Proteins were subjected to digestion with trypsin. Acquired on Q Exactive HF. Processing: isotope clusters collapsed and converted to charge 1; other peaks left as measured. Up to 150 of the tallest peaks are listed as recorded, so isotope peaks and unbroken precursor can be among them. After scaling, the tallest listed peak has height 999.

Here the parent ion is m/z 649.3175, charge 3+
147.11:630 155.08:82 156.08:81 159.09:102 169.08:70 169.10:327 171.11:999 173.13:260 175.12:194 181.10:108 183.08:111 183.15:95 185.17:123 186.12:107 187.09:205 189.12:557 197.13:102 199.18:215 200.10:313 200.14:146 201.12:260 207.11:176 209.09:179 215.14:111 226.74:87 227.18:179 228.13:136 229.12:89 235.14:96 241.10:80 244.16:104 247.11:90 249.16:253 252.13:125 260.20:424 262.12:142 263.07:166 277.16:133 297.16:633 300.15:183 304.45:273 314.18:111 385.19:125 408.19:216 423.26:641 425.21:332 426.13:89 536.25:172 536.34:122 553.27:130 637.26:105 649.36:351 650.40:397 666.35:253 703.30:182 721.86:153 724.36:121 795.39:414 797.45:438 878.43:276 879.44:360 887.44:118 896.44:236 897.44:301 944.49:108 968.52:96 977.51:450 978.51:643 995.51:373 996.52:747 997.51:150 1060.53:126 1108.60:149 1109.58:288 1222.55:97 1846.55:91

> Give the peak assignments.
147.11 y(1) +K; 260.20 y(2) +I; 423.26 y(3) +Y; 536.34 y(4) +I; 797.45 y(6) +FN; 944.49 y(7) +M[+15.9949]; 171.11 b(2) +AV; 300.15 b(3) +E; 724.36 b(7); 297.16 internal PAQ; 425.21 internal PAQQ; 426.13 internal YDM[+15.9949]; 703.30 internal PAQQYD

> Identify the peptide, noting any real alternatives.
AVEPAQQYDM[+15.9949]FNIYIK
Posterior probability: 0.99

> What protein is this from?
Pre-mRNA-splicing factor SYF1 (XAB2, Q9HCS7), residues 622 to 637.